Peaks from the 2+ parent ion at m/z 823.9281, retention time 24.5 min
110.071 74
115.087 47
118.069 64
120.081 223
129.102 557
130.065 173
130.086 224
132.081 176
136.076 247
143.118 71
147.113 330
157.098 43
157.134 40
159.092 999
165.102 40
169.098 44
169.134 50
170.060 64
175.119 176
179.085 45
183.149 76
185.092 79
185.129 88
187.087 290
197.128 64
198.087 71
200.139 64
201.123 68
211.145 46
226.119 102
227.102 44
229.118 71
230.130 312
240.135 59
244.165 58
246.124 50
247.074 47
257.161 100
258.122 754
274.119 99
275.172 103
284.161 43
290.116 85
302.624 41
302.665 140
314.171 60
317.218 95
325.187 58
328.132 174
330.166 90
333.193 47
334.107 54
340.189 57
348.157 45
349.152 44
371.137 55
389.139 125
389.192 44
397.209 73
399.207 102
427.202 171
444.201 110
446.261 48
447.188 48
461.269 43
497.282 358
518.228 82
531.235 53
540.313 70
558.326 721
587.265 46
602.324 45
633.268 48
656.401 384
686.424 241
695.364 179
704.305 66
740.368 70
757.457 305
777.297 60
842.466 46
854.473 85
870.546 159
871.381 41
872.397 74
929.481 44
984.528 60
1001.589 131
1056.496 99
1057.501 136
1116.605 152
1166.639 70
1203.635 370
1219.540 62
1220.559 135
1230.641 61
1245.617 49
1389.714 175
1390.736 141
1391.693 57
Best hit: AWWSDMLAKPSVQK - 99%
Mods: none
Chemical formula: C76H115N19O20S
Error: +7.9 ppm
Explained intensity: 52%
Backbone bonds with an ion: 11 of 13
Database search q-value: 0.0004
From protein: glutathione transferase (LOC100831129, I1HRW7)
Order not fixed by the main ion series: A1-W2, S11-V12
Ion assignments: [(129.102, "y1-H2O"), (130.086, "y1-NH3"), (147.113, "y1"), (157.098, "int PS-CO"), (157.134, "int LA-CO"), (159.092, "imm W"), (185.092, "int PS"), (185.129, "int LA"), (200.139, "int AK"), (230.130, "a2"), (246.124, "int WS-CO"), (247.074, "int DM"), (257.161, "y2-H2O"), (258.122, "b2"), (274.119, "int WS"), (275.172, "y2"), (284.161, "int PSV"), (334.107, "int SDM"), (444.201, "b3"), (447.188, "int SDML"), (461.269, "y4"), (531.235, "b4"), (540.313, "y5-H2O"), (558.326, "y5"), (602.324, "y11^2"), (686.424, "y6"), (695.364, "y12^2"), (757.457, "y7"), (777.297, "b6"), (870.546, "y8"), (1001.589, "y9"), (1116.605, "y10"), (1203.635, "y11"), (1389.714, "y12")]

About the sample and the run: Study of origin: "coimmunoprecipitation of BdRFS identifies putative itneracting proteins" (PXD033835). This sample is of Brachypodium distachyon origin. Sample details: material: leaf; health: healthy; extract: co-immunoprecipitation eluate, in-gel trypsin digest. The enzyme used for digestion was trypsin. Recorded with HCD fragmentation (instrument: Q Exactive HF).